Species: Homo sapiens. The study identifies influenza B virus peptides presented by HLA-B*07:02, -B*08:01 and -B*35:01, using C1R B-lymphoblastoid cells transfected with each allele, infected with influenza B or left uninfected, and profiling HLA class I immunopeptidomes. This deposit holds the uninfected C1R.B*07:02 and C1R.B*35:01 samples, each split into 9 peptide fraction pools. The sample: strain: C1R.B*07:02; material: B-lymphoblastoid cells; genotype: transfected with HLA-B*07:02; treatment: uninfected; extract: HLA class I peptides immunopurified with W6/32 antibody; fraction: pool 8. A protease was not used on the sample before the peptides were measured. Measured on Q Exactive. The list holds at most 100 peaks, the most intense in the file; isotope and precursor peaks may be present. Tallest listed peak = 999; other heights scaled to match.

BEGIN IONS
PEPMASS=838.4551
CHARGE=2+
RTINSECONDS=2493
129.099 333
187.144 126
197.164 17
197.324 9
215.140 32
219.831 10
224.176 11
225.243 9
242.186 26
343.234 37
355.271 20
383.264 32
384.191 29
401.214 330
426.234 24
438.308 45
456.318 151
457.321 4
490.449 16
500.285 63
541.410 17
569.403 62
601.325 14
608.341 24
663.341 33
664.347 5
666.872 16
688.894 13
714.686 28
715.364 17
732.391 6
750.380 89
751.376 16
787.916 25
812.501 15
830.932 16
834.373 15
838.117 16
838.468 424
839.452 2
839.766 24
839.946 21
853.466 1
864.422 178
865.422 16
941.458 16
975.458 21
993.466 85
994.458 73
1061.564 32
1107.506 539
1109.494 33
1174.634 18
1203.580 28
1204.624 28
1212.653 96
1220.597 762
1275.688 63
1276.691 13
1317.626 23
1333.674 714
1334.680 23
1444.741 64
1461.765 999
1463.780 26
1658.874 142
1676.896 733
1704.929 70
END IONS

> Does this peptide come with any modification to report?
Modifications to report: none.

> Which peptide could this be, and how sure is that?
TIKLLNENSYVPRE, very strong, 99%

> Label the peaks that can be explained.
- 401.214: y_3
- 500.285: y_4
- 663.341: y_5
- 750.380: y_6
- 864.422: y_7
- 993.466: y_8
- 1107.506: y_9
- 1220.597: y_10
- 1333.674: y_11
- 1461.765: y_12
- 787.916: y_13++
- 215.140: b_2
- 343.234: b_3
- 456.318: b_4
- 569.403: b_5
- 812.501: b_7
- 1275.688: b_11
- 384.191: y_3-NH3
- 975.458: y_8-H2O
- 1203.580: y_10-NH3
- 1444.741: y_12-NH3
- 438.308: b_4-H2O
- 187.144: a_2
- 541.410: a_5
- 242.186: internal IK
- 355.271: internal IKL
- 457.321: b_4 iso1
- 664.347: y_5 iso1
- 751.376: y_6 iso1
- 865.422: y_7 iso1
- 1276.691: b_11 iso1
- 1334.680: y_11 iso1

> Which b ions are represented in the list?
b2, b3, b4, b5, b7 and b11.

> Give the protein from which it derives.
Transferrin receptor protein 1 (TFRC, P02786), residues 143 to 156.